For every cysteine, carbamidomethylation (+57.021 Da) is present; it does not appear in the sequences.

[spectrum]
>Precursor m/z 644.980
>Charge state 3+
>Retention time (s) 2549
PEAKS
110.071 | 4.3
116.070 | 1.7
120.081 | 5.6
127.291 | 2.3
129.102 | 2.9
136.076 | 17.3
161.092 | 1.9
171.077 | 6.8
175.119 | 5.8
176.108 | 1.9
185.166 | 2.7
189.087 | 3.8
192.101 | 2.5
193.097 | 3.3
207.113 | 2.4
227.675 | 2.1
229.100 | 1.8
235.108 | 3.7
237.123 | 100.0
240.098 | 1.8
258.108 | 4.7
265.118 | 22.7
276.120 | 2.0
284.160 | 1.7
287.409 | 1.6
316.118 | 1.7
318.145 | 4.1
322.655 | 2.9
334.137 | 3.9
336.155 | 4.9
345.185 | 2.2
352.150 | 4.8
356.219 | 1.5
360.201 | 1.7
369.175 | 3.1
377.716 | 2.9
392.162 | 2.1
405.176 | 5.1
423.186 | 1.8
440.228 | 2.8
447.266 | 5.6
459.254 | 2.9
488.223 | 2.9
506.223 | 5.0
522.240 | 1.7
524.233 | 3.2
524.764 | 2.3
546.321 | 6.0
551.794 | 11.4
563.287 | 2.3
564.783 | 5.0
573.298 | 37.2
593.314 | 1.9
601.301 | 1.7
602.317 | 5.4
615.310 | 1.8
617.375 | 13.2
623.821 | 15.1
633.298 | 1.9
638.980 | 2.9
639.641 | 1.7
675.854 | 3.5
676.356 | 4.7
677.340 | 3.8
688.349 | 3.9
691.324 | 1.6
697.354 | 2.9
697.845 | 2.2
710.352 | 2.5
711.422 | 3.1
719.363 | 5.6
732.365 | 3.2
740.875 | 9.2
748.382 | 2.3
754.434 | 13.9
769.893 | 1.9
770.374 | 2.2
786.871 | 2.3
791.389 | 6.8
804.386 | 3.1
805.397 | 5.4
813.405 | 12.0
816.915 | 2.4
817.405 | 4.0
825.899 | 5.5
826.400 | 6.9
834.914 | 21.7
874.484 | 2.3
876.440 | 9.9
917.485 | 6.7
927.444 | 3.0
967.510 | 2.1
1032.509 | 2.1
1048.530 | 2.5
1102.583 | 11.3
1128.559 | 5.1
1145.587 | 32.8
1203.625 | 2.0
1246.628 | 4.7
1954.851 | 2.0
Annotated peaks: 175.12 [y1 +R], 447.27 [y3 +TK(carb)], 617.38 [y5 +AV], 754.43 [y6 +H], 377.72 [y6(2+)], 917.49 [y7 +Y], 459.25 [y7(2+)], 1048.53 [y8 +M], 524.76 [y8(2+)], 1145.59 [y9 +P], 573.30 [y9(2+)], 1246.63 [y10 +T], 623.82 [y10(2+)], 697.35 [y11(2+) +F], 740.88 [y12(2+) +S], 791.39 [y13(2+) +T], 834.91 [y14(2+) +S], 265.12 [b2 +TY], 352.15 [b3 +S], 1128.56 [y9-17], 564.78 [y9-17(2+)], 615.31 [y10-17(2+)], 688.35 [y11-18(2+)], 732.37 [y12-17(2+)], 825.90 [y14-18(2+)], 826.40 [y14-17(2+)], 334.14 [b3-18], 237.12 [a2], 638.98 [precursor-18(3+)], 161.09 [int(ST-28)], 171.08 [int(ST-18)], 189.09 [int(ST)], 207.11 [int(SF-28)], 229.10 [int(PM)], 235.11 [int(SF)], 258.11 [int(STS-18)], 276.12 [int(STS)], 318.15 [int(TSF-18)], 336.16 [int(TSF)], 392.16 [int(PMY)], 423.19 [int(STSF)], 110.07 [Imm-H], 120.08 [Imm-F], 136.08 [Imm-Y]
Rank 1: TYSTSFTPMYHAVTK(carb)R
Reliability: 85%
Could also be: another sequence or form (15%)
PTMs: carbamylation on K15
Monoisotopic mass: 1931.9200 Da
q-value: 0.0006

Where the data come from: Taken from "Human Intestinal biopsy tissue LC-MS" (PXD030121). Origin (species): Homo sapiens. Peptides were generated by digestion with trypsin. The instrument was Orbitrap Exploris 480, and the fragmentation method was HCD.